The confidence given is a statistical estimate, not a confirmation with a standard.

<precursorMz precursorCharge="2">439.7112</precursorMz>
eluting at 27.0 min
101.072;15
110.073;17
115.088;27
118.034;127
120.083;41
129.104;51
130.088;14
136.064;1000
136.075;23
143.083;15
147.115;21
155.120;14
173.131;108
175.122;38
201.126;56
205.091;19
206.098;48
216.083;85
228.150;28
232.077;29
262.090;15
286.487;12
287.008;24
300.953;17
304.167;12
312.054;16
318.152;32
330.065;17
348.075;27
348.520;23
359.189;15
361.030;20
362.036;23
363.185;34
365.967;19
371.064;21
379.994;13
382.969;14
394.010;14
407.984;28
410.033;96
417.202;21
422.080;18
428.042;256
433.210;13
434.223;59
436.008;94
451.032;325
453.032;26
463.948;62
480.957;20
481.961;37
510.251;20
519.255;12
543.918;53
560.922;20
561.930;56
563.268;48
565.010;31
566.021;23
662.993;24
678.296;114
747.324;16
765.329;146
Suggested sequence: LSDEAGMR (0.99)
PTMs: none | Explained intensity: 16% | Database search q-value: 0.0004 | Residues whose order the peaks leave open: G6-M7
Assigned peaks: 765.329 is y7 | 678.296 is y6 | 173.131 is a2 | 434.223 is y4 | 201.126 is b2 | 563.268 is y5 | 175.122 is y1 | 363.185 is y3 | 747.324 is y7-18

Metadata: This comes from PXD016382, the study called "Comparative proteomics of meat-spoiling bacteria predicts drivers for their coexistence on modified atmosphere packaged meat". Sample conditions: material: bacterial cells; medium: meat simulation medium; time: exponential growth phase. The enzyme used for digestion was trypsin. Acquisition: HCD on Q Exactive HF-X.